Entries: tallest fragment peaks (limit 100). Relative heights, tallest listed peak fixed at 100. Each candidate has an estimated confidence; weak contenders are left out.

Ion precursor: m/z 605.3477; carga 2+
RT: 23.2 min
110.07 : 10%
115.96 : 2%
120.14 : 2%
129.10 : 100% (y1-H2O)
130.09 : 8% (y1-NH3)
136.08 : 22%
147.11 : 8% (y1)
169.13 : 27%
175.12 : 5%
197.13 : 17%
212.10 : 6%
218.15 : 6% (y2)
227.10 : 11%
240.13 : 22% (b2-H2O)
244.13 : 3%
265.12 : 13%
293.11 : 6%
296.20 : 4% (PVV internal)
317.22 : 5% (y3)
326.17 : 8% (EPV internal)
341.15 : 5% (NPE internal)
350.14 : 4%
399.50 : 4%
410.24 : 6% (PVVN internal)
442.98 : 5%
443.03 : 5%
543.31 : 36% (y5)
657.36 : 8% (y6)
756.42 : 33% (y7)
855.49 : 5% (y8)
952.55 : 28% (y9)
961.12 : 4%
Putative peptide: KEPVVNPEVAK (0.99)
Modifications: none
Molecular formula: C54H92N14O17
Mass error: +3.6 ppm
Share of listed intensity explained: 66%
Source protein: Tetratricopeptide repeat protein (FUT82_13950, A0A0B7GUY7)
Residues: 218-228
Order not fixed by the main ion series: K1-E2, P7-E8

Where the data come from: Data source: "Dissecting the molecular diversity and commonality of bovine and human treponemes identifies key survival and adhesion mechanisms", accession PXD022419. Proteins were cut into peptides with trypsin. Instrument = Q Exactive.